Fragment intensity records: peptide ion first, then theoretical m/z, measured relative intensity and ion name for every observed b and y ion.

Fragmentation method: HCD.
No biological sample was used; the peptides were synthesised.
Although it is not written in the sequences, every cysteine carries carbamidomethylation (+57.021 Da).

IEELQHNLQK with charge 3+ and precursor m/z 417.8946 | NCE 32
147.113 88 y1
243.134 48 b2
275.171 26 y2
320.182 15 y5++
372.177 20 b3
375.693 35 b6++
384.212 7 y6++
388.255 24 y3
440.754 31 y7++
502.298 60 y4
505.275 17 y8++
553.285 2 b9++
569.796 27 y9++
639.357 100 y5
750.378 39 b6
767.416 26 y6
864.421 24 b7
880.500 24 y7
1009.543 2 y8

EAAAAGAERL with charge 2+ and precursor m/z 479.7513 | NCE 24
132.102 33 y1
201.087 22 b2
272.124 21 b3
343.161 19 b4
344.193 8 y7++
414.198 19 b5
417.246 13 y3
488.283 11 y4
545.304 100 y5
616.341 83 y6
687.378 33 y7
758.416 27 y8

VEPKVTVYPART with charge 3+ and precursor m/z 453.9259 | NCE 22
222.632 16 y4++
229.118 31 b2
304.164 10 y5++
347.204 3 y3
377.229 3 b7++
444.257 65 y4
454.266 8 b4
458.761 2 b8++
517.803 2 y9++
566.330 100 y10++
607.320 17 y5
630.851 4 y11++
654.382 4 b6
706.388 2 y6
753.451 23 b7
807.436 5 y7
906.504 7 y8
916.514 3 b8

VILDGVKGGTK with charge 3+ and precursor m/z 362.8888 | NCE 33
147.113 21 y1
213.160 13 b2
245.653 3 y5++
248.160 5 y2
305.182 4 y3
323.698 16 y7++
362.203 44 y4
381.211 41 y8++
437.753 10 y9++
490.298 36 y5
589.367 7 y6
646.388 33 y7
761.415 100 y8
874.499 11 y9

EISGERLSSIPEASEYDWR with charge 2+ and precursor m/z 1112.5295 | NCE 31
175.119 9 y1
361.198 100 y2
476.225 1 y3
639.289 5 y4
672.331 3 b6
854.918 7 y14++
872.447 1 b8
926.400 6 y7
947.950 2 y16++
959.479 2 b9
991.466 2 y17++
1048.008 9 y18++
1072.563 8 b10
1152.496 14 y9
1265.580 2 y10
1298.659 5 b12
1352.612 2 y11
1439.644 2 y12
1552.728 3 y13
1585.770 4 b15
1748.834 1 b16
1863.861 38 b17

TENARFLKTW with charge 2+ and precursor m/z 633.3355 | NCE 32
205.097 44 y1
231.098 22 b2
306.145 73 y2
345.140 4 b3
360.177 2 b6++
416.178 2 b4
434.240 12 y3
480.767 9 b8++
518.290 5 y8++
531.291 86 b9++
547.324 1 y4
572.279 14 b5
582.812 5 y9++
694.392 1 y5
719.347 13 b6
832.431 46 b7
921.531 4 y7
960.526 100 b8
1035.573 20 y8
1061.574 7 b9
1164.616 2 y9

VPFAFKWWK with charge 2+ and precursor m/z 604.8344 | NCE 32
147.113 25 y1
197.128 16 b2
333.192 8 y2
344.197 6 b3
415.234 4 b4
506.774 13 y7++
519.271 14 y3
555.300 100 y8++
562.302 2 b5
647.366 8 y4
794.435 16 y5
865.472 37 y6
876.477 3 b7
1012.540 38 y7
1109.593 9 y8

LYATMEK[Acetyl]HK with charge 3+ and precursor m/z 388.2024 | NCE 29
147.113 72 y1
284.172 39 y2
357.684 37 y5++
408.208 49 y6++
443.726 45 y7++
454.277 44 y3
583.320 80 y4
714.360 100 y5
815.408 66 y6
886.445 40 y7

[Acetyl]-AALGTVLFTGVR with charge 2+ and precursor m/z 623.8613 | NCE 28
175.119 7 y1
185.092 32 b2
274.187 4 y2
298.176 47 b3
331.209 20 y3
355.198 30 b4
432.257 22 y4
456.245 17 b5
531.819 2 y10++
555.314 14 b6
579.325 58 y5
668.398 10 b7
692.409 95 y6
791.477 36 y7
815.466 2 b8
892.525 29 y8
949.547 100 y9
1062.631 4 y10

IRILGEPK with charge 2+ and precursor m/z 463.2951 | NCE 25
147.113 4 y1
244.166 70 y2
270.192 1 b2
430.230 2 y4
496.361 3 b4
553.382 2 b5
656.398 3 y6
682.425 100 b6
779.477 2 b7

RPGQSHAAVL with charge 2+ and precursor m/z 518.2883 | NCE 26
231.170 5 y2
332.170 8 b6++
367.688 27 b7++
403.207 100 b8++
439.241 9 b4
452.741 76 b9++
663.332 5 b6
734.369 5 b7
805.406 8 b8
904.475 1 b9